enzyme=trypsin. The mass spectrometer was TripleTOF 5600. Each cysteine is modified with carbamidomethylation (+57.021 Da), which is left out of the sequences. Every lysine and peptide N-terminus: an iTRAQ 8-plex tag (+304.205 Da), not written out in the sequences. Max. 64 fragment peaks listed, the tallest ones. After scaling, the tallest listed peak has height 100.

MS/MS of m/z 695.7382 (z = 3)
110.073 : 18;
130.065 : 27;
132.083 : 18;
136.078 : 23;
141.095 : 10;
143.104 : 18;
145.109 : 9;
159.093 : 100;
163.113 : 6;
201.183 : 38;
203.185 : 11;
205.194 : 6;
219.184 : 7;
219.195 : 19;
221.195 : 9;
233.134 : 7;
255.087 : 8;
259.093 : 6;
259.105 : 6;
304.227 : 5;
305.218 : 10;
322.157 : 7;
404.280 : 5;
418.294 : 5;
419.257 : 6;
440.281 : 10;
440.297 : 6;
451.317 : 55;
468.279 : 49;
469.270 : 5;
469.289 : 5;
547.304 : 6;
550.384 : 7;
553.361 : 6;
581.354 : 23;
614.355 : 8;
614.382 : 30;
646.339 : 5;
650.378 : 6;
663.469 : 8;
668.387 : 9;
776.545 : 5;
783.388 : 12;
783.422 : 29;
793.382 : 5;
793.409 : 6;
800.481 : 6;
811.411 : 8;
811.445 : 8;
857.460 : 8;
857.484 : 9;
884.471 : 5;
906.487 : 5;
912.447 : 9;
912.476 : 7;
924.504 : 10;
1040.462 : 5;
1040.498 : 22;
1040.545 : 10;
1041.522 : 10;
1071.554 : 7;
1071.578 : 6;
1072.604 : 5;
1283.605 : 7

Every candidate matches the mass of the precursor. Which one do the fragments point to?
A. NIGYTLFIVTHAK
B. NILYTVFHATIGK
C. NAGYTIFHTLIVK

Answer: C, NAGYTIFHTLIVK. How many b and y ions does each candidate match? 2 for A, 2 for B and 9 for C.

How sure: very strong
Peak assignments:
110.073 → imm(H)
136.078 → imm(Y)
419.257 → b1
451.317 → y1
547.304 → b3
550.384 → y2
581.354 → y7^2+
646.339 → b9-H2O^2+
663.469 → y3
776.545 → y4
783.422 → a5
793.409 → b5-H2O
811.411 → b5
906.487 → b6-H2O
924.504 → b6
1071.578 → b7